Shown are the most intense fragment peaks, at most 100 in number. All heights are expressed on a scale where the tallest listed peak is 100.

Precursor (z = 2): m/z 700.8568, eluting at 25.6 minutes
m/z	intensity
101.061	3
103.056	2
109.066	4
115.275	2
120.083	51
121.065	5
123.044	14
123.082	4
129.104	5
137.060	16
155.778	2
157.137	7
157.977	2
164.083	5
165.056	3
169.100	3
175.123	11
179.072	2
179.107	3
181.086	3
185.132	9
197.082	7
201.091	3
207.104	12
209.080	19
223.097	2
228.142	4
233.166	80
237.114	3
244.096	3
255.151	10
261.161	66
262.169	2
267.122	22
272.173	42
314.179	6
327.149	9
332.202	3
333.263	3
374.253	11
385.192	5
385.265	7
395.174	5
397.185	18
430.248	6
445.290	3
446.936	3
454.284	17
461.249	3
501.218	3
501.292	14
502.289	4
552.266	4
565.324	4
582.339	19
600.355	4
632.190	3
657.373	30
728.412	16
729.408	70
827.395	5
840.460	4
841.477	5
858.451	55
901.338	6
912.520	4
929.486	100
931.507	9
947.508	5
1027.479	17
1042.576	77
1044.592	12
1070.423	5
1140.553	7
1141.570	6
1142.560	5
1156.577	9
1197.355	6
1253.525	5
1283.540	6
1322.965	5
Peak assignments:
  175.12 y1+ +R
  272.17 y2+ +P
  827.40 y6+
  1140.55 y9+ +LAE
  261.16 b2+ +LF
  454.28 y4-H3PO4+
  582.34 y5-H3PO4+
  729.41 y6-H3PO4+
  858.45 y7-H3PO4+
  929.49 y8-H3PO4+
  1042.58 y9-H3PO4+
  233.17 a2+
  332.20 internal FLA
  120.08 imm(F)
Proposed sequence: LFLAEFQS(+79.97)IPR
Assignment confidence: very high
Formula: C63H98N15O19P | Intensity explained: 57% | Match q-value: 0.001 | Precursor neutral mass: 1399.699 Da

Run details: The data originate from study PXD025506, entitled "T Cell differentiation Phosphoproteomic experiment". This one is from Mus musculus. Sample details: strain: D10.G4.1 T cell line; material: CD4+ T cells; time: 10 min; medium: RPMI 1640 with 10% fetal bovine serum and IL-2; extract: Fe-NTA phosphopeptide enrichment of tryptic digest. Protein digestion was performed with trypsin. MS used: Q Exactive HF.